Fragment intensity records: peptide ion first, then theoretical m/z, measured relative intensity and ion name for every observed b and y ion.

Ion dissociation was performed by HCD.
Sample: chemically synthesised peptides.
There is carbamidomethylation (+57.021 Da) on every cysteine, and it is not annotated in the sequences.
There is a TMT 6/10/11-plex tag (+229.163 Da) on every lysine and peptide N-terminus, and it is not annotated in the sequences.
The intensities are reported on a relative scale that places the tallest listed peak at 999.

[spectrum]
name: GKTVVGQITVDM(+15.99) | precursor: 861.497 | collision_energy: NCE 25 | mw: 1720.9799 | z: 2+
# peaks
281.080 217 y2
380.149 87 y3
481.196 130 y4
564.861 130 b7++
621.403 304 b8++
671.927 434 b9++
721.461 565 b10++
778.974 999 b11++
943.634 130 b5
1128.714 87 b7
1241.798 174 b8
1342.846 87 b9

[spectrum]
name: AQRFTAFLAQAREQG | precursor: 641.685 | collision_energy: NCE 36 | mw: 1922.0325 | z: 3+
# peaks
204.098 80 y2
293.187 450 b3++
301.207 200 b1
417.245 170 b5++
429.266 80 b2
452.764 220 b6++
489.242 90 y4
526.298 559 b7++
560.279 320 y5
582.840 769 b8++
618.359 659 b9++
682.388 589 b10++
688.337 450 y6
717.906 220 b11++
759.374 999 y7
872.458 450 y8
904.520 60 b6
1019.527 260 y9
1051.589 100 b7
1090.564 160 y10
1191.612 80 y11
1235.710 70 b9
1338.680 70 y12

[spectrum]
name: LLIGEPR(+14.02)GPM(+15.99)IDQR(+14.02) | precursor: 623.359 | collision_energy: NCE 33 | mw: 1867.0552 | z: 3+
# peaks
189.135 50 y1
317.193 999 y2
343.254 80 b1
423.711 10 y7++
456.338 60 b2
511.832 30 b7++
540.342 20 b8++
557.295 440 y9++
569.422 60 b3
626.444 50 b4
650.327 10 y11++
706.869 10 y12++
718.928 10 b11++
755.486 340 b5
763.411 30 y13++
776.442 430 b12++
840.471 20 b13++
846.414 20 y7

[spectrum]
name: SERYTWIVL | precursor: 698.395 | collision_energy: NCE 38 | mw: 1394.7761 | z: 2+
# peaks
132.102 60 y1
231.170 210 y2
317.202 20 b1
383.208 20 b4++
433.732 150 b5++
446.245 50 b2
526.772 869 b6++
583.314 999 b7++
602.346 40 b3
632.848 529 b8++
866.457 70 b5
950.546 40 y7
1052.536 260 b6
1079.588 40 y8
1165.620 210 b7
1264.689 20 b8

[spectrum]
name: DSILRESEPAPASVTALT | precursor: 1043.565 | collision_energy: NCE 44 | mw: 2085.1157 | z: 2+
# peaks
120.066 60 y1
233.150 170 y2
345.197 689 b1
405.234 20 y4
432.229 539 b2
545.313 699 b3
628.838 789 b9++
658.397 549 b4
664.356 999 b10++
712.883 579 b11++
748.401 739 b12++
791.917 629 b13++
814.498 100 b5
827.954 80 y16++
841.452 70 b14++
891.975 30 b15++
927.515 100 y10
943.541 50 b6
1030.573 60 b7
1143.589 130 y12
1159.616 280 b8
1256.668 50 b9
1327.706 270 b10
1495.795 30 b12
1582.827 40 b13
1654.901 30 y16

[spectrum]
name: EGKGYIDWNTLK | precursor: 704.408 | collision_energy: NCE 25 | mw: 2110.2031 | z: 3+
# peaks
359.213 40 b1
376.276 110 y1
387.250 10 b3++
415.760 10 b4++
489.360 80 y2
497.292 80 b5++
553.834 130 b6++
590.407 90 y3
611.348 999 b7++
761.409 130 b9++
811.933 100 b10++
868.475 60 b11++
877.006 60 y11++
890.530 360 y5
1005.557 60 y6
1118.641 20 y7
1221.688 20 b7

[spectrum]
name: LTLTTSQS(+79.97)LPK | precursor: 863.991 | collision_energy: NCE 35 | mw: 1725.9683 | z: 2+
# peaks
343.254 420 b1
376.276 390 y1
444.302 280 b2
473.328 999 y2
557.386 210 b3
586.413 180 y3
658.434 200 b4
759.481 130 b5
846.513 140 b6
974.572 70 b7

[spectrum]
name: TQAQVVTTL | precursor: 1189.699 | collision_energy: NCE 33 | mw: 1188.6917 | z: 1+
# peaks
331.218 120 b1
459.276 240 b2
530.314 320 b3
658.372 999 b4
757.441 969 b5
856.509 689 b6
957.557 290 b7
1058.604 90 b8